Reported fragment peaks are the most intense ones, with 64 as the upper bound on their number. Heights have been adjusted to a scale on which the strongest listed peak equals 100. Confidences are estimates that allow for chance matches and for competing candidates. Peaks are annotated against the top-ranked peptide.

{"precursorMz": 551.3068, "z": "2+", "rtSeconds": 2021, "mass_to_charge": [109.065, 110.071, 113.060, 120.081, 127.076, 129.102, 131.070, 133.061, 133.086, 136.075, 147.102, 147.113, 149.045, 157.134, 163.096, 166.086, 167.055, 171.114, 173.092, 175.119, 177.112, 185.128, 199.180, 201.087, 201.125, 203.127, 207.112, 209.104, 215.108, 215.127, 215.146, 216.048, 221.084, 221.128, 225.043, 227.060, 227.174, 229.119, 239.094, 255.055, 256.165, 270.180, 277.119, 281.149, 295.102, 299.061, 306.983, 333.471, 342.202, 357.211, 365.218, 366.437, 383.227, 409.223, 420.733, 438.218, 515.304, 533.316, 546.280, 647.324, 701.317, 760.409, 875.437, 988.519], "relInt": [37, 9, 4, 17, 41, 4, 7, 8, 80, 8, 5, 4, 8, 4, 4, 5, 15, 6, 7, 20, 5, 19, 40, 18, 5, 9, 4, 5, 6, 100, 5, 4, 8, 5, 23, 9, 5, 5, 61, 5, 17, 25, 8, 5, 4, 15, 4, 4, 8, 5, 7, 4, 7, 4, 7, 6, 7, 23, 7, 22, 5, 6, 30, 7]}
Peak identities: 110.07 is Imm-H, 136.08 is Imm-Y, 175.12 is y1, 199.18 is a2, 227.17 is b2, 342.20 is b3, 409.22 is y3, 438.22 is y7++, 546.28 is y4, 647.32 is y5, 760.41 is y6, 875.44 is y7, 988.52 is y8
Candidate sequences:
1) ILDITHAYR, probability 99%
Modified residues: none
Chemical formula: C50H80N14O14
Mass error: +1.1 ppm
Backbone bonds with an ion: 7 of 8
Protein's organism: Oryza sativa
Measured neutral mass: 1100.599 Da

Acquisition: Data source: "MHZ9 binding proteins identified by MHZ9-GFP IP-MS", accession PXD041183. The sample under study is from Oryza sativa. The sample: material: etiolated seedlings; treatment: ethylene; dose: 10 μL/L; time: 8 h ethylene, 2-day-old seedlings; extract: GFP-Trap immunoprecipitation. Cleaved with trypsin. Acquisition was done on Q Exactive.